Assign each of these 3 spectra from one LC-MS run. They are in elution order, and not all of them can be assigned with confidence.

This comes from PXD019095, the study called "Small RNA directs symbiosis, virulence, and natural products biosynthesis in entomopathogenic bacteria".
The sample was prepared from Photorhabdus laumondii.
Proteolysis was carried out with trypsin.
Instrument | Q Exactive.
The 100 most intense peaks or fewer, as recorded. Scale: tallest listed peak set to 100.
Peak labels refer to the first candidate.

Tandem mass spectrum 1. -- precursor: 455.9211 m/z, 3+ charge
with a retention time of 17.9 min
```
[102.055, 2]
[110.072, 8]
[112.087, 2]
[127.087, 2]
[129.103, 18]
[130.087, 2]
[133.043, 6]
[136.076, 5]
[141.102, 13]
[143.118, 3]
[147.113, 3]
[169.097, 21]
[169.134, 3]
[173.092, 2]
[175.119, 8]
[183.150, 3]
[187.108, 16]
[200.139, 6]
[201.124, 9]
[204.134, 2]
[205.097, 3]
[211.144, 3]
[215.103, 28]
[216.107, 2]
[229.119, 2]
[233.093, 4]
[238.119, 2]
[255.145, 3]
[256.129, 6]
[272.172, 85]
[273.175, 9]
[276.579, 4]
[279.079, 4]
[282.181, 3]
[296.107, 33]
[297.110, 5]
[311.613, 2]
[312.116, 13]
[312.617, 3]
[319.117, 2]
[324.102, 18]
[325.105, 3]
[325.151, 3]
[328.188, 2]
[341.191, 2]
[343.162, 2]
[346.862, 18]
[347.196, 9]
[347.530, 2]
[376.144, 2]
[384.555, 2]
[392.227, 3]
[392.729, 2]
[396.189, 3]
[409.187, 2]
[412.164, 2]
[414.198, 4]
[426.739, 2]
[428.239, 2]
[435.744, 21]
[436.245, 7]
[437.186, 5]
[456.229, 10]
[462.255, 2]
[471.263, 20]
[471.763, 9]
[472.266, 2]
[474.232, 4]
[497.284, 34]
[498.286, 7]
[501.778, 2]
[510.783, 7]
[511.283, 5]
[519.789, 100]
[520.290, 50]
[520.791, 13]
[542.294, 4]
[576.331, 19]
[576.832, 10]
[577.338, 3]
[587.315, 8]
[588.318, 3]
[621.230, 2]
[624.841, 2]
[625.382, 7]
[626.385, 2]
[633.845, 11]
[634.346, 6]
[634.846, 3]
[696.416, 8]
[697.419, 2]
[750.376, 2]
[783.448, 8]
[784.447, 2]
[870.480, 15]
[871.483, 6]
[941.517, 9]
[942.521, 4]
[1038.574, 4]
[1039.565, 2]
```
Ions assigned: none made
Matches: no reliable match

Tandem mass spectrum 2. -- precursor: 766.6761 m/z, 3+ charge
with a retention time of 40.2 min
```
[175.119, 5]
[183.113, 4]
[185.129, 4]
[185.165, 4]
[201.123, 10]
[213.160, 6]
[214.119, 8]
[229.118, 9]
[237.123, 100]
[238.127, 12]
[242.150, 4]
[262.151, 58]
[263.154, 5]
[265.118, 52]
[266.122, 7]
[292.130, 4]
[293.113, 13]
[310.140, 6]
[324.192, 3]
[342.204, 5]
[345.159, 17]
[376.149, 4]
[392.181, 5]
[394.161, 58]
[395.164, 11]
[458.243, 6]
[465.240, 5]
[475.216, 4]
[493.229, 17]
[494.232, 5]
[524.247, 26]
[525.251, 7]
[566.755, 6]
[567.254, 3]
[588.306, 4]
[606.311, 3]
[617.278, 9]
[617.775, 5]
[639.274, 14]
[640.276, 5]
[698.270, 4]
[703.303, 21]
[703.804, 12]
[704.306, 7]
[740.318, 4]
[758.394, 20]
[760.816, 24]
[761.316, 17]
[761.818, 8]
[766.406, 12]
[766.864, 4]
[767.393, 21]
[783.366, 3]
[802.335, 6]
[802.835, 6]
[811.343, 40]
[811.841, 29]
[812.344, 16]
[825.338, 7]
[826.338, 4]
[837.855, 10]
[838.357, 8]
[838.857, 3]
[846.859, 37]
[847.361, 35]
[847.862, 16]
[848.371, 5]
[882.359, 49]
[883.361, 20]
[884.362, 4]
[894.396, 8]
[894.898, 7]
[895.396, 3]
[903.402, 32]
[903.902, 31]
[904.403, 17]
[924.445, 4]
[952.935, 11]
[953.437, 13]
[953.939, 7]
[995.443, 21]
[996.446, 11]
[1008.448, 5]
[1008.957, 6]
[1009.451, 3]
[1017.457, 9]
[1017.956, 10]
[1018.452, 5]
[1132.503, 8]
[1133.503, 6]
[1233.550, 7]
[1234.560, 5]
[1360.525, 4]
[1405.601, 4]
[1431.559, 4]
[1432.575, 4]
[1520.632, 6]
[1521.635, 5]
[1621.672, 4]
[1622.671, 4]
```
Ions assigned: none made
Matches: no peptide assigned

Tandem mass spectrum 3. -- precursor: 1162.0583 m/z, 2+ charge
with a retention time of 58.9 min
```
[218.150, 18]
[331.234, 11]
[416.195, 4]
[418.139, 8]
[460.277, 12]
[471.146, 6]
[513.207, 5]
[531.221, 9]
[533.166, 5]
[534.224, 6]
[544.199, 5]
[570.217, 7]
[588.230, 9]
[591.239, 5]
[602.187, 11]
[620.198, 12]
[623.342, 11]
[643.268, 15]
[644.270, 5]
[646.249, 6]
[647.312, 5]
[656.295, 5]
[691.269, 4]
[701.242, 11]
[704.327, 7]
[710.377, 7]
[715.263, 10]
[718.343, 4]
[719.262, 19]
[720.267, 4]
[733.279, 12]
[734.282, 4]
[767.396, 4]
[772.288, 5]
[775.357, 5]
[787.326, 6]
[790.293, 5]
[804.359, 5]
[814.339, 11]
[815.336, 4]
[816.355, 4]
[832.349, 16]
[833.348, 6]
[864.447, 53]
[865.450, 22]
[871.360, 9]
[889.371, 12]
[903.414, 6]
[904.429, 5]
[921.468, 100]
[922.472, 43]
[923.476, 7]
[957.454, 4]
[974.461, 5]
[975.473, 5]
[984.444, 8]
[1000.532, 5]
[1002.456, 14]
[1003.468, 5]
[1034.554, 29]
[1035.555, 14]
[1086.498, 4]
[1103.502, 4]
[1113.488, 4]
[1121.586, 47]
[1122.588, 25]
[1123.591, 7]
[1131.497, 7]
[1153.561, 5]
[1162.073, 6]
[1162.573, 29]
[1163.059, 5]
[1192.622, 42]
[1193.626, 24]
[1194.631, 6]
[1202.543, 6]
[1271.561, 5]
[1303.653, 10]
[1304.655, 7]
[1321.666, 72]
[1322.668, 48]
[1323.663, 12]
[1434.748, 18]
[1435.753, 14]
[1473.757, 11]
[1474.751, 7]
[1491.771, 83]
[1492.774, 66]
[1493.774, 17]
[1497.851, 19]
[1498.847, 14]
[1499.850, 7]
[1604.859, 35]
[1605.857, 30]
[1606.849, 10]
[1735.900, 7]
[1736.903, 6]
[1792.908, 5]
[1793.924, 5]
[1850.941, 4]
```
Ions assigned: none made
Matches: no confident match